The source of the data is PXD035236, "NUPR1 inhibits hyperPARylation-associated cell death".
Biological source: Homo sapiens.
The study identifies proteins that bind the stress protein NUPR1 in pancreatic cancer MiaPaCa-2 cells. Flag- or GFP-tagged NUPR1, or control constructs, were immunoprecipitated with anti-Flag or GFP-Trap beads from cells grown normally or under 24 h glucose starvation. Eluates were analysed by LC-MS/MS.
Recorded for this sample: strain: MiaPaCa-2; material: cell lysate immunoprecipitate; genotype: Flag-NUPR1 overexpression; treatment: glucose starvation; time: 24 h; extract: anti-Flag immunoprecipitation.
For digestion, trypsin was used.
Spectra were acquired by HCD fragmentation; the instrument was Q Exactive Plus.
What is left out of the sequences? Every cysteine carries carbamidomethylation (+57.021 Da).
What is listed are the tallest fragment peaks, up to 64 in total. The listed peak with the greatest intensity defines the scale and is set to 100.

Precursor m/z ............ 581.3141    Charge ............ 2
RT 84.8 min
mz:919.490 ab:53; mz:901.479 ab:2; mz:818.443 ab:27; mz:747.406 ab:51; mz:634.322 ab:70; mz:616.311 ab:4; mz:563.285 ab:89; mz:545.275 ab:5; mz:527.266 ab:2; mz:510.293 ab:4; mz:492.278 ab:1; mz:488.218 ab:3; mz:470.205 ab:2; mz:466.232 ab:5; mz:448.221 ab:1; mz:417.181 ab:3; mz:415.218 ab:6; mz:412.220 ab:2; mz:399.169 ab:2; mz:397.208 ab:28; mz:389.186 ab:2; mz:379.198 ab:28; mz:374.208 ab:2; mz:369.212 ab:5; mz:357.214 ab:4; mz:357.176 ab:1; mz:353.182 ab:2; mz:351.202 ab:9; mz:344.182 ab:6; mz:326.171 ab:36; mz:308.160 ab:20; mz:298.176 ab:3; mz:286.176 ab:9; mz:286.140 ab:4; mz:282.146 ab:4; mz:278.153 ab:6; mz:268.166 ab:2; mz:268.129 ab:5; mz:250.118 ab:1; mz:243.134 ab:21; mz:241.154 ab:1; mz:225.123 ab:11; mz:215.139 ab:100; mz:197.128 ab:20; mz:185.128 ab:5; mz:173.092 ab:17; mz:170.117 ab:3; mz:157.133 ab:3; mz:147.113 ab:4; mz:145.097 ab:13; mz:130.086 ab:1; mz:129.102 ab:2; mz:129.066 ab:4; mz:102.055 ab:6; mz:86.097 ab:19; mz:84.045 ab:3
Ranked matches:
* EITALAPSTMK (99%)
Mods: none
Intensity explained: 90%
Cleavages seen: 9 of 10
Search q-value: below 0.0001
Measured neutral mass: 1160.614 Da
Residues whose order the peaks leave open: E1-I2
What each peak is:
mz:919.490 ab:53 = y(9); mz:901.479 ab:2 = y(9)-18; mz:818.443 ab:27 = y(8); mz:747.406 ab:51 = y(7); mz:634.322 ab:70 = y(6); mz:616.311 ab:4 = y(6)-18; mz:563.285 ab:89 = y(5); mz:545.275 ab:5 = y(5)-18; mz:527.266 ab:2 = ?; mz:510.293 ab:4 = b(5)-18; mz:492.278 ab:1 = ?; mz:488.218 ab:3 = ?; mz:470.205 ab:2 = ?; mz:466.232 ab:5 = y(4); mz:448.221 ab:1 = y(4)-18; mz:417.181 ab:3 = PSTM internal; mz:415.218 ab:6 = b(4); mz:412.220 ab:2 = ?; mz:399.169 ab:2 = ?; mz:397.208 ab:28 = b(4)-18; mz:389.186 ab:2 = ?; mz:379.198 ab:28 = y(3); mz:374.208 ab:2 = y(7)^2; mz:369.212 ab:5 = LAPS internal; mz:357.214 ab:4 = TALA internal; mz:357.176 ab:1 = APST internal; mz:353.182 ab:2 = ?; mz:351.202 ab:9 = ?; mz:344.182 ab:6 = b(3); mz:326.171 ab:36 = b(3)-18; mz:308.160 ab:20 = ?; mz:298.176 ab:3 = ?; mz:286.176 ab:9 = ITA internal; mz:286.140 ab:4 = PST internal; mz:282.146 ab:4 = y(5)^2; mz:278.153 ab:6 = y(2); mz:268.166 ab:2 = ITA-18 internal; mz:268.129 ab:5 = PST-18 internal; mz:250.118 ab:1 = ?; mz:243.134 ab:21 = b(2); mz:241.154 ab:1 = ?; mz:225.123 ab:11 = b(2)-18; mz:215.139 ab:100 = a(2); mz:197.128 ab:20 = ?; mz:185.128 ab:5 = AL internal; mz:173.092 ab:17 = TA internal; mz:170.117 ab:3 = ?; mz:157.133 ab:3 = AL-28 internal; mz:147.113 ab:4 = y(1); mz:145.097 ab:13 = TA-28 internal; mz:130.086 ab:1 = y(1)-17; mz:129.102 ab:2 = y(1)-18; mz:129.066 ab:4 = ?; mz:102.055 ab:6 = a(1); mz:86.097 ab:19 = imm. L/I; mz:84.045 ab:3 = imm. E-18